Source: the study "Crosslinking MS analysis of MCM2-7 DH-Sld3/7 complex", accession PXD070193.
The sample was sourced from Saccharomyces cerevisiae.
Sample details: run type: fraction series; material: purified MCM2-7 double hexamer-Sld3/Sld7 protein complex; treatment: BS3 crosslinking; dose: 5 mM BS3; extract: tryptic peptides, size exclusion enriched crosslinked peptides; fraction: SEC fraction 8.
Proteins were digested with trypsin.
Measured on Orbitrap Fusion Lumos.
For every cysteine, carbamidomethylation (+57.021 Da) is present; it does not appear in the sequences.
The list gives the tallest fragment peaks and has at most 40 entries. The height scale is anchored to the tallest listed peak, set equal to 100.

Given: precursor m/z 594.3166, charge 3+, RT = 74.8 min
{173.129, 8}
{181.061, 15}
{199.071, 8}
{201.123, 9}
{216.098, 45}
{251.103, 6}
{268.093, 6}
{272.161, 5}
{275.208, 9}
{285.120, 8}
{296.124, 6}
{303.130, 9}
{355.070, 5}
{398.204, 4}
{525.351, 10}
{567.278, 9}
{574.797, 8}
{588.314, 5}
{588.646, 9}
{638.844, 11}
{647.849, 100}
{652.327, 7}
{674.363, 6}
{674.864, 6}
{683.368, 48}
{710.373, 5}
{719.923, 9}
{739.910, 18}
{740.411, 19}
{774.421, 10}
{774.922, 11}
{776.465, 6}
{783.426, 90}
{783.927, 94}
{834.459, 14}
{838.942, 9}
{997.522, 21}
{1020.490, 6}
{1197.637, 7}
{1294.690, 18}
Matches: {"SQSLAPSIYGHDHIKK": "confident, 99%"}
Mods: none
Elemental formula: C79H125N23O24
Precursor mass error: +0.7 ppm
Matched intensity: 89%
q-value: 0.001
Protein: DNA replication licensing factor MCM3 (MCM3, P24279)
Measured neutral mass: 1779.928 Da
Specificity: one end was not made by the enzyme
Order not shown by the fragments: S1-Q2, S7-I8, G10-D12, H13-I14
Identified fragments: 173.129 = SL-CO internal, 199.071 = b2-NH3, 201.123 = SL internal, 216.098 = b2, 272.161 = SLA internal, 275.208 = y2, 285.120 = b3-H2O, 303.130 = b3, 398.204 = b4-H2O, 525.351 = y4, 567.278 = b6-NH3, 588.314 = prec-H2O³⁺, 588.646 = prec-NH3³⁺, 638.844 = y11-H2O²⁺, 647.849 = y11²⁺, 674.363 = y12-H2O²⁺, 674.864 = y12-H2O²⁺ 13C, 683.368 = y12²⁺, 739.910 = y13²⁺, 740.411 = y13²⁺ 13C, 774.421 = y14-H2O²⁺, 774.922 = y14-H2O²⁺ 13C, 783.426 = y14²⁺, 783.927 = y14²⁺ 13C, 834.459 = y7, 838.942 = y15-NH3²⁺, 997.522 = y8, 1197.637 = y10, 1294.690 = y11